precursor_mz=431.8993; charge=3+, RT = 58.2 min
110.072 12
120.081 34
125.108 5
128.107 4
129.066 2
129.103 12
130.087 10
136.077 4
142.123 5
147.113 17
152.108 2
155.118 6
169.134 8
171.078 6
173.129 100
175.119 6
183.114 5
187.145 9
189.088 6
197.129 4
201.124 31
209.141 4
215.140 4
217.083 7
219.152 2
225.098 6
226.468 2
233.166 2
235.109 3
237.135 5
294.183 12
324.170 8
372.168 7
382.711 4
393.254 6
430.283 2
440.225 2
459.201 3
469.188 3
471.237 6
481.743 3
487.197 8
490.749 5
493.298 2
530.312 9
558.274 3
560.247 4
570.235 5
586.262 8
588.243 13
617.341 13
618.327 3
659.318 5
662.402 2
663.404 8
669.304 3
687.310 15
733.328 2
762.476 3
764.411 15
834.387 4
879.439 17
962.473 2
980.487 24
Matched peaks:
- 147.113: y1
- 294.183: y2
- 393.254: y3
- 197.129: y3²⁺
- 530.312: y4
- 617.341: y5
- 764.411: y6
- 382.711: y6²⁺
- 879.439: y7
- 440.225: y7²⁺
- 980.487: y8
- 490.749: y8²⁺
- 201.124: b2
- 129.103: y1-H2O
- 130.087: y1-NH3
- 962.473: y8-H2O
- 481.743: y8-H2O²⁺
- 183.114: b2-H2O
- 173.129: a2
- 187.145: internal-LT-CO
- 189.088: internal-TD-CO
- 209.141: internal-HV-CO
- 215.140: internal-LT
- 217.083: internal-TD
- 225.098: internal-SH
- 235.109: internal-FS
- 237.135: internal-HV
- 324.170: internal-SHV
- 372.168: internal-FSH
- 471.237: internal-FSHV
- 487.197: internal-DFSH
- 110.072: imm. H
- 120.081: imm. F
Peptide candidates:
1. LSLTDFSHVFK (99%)
Mass error: -0.3 ppm | Explained intensity: 74% | Bond coverage: 9 of 10 | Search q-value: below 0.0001 | Neutral mass: 1292.676 Da | Residues whose order the peaks leave open: L1-S2

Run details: Digestion of the proteins employed trypsin. Frag. method: HCD.